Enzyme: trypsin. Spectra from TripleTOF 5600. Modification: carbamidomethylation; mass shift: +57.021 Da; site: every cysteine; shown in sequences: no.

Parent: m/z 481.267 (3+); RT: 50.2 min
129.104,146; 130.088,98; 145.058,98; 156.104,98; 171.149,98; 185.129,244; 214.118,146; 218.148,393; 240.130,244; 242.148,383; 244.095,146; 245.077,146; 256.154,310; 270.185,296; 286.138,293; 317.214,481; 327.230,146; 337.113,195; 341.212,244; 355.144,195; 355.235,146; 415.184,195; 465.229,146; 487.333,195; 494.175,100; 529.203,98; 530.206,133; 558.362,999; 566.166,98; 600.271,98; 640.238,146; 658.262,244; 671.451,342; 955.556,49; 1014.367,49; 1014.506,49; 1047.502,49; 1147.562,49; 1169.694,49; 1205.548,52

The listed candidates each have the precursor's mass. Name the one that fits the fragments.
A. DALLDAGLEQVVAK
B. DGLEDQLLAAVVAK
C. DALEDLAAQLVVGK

B, peptide DGLEDQLLAAVVAK. Series b and y, matched ions: 2 for A, 9 for B and 0 for C.

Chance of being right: 0.99
Ions assigned: y1-NH3 at 130.088 | a2 at 145.058 | int(LA) at 185.129 | y2 at 218.148 | int(QL) at 242.148 | int(ED) at 245.077 | b3 at 286.138 | y3 at 317.214 | int(QLL) at 355.235 | b4 at 415.184 | y5 at 487.333 | b5 at 530.206 | y6 at 558.362 | b6 at 658.262 | y7 at 671.451